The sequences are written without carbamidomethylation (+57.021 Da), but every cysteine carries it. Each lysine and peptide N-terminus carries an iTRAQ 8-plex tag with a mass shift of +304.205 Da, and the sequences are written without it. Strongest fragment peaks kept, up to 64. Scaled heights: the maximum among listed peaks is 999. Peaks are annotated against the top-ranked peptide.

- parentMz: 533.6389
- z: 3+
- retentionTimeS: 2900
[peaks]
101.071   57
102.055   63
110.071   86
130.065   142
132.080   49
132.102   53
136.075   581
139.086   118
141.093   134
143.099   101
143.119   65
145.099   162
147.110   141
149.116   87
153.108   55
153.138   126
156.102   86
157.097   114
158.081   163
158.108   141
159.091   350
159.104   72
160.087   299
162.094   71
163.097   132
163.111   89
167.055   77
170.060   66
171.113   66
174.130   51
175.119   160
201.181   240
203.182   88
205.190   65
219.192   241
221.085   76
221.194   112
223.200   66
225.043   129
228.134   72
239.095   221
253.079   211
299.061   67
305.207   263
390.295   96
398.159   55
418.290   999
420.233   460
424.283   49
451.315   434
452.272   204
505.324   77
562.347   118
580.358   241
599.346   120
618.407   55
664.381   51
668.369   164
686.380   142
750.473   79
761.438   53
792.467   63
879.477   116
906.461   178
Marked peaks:
- y1, 451.315
- y2, 580.358
- b2, 599.346
- b3, 686.380
- b5, 906.461
- y2-H2O, 562.347
- b3-H2O, 668.369
- a1, 424.283
- immonium E, 102.055
- immonium Y, 136.075
Assignment: FFSYGLEK
Confidence: almost certain, 99%
Elemental formula: C63[13C]14H115N15[15N]2O19; Precursor error: -1.1 ppm; Share of listed intensity explained: 22%; Cleavages seen: 5 of 7; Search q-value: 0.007; Protein: Putative la-related protein 1-like (C7M84_013687, A0A3R7QI54); Measured neutral mass: 1597.895 Da; Order not shown by the fragments: F1-F2, Y4-G5

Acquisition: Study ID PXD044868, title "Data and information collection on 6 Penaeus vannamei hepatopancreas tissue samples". Biological source: Penaeus vannamei. Peptides were produced with trypsin as the protease. Tandem mass spectra were obtained on Q Exactive HF.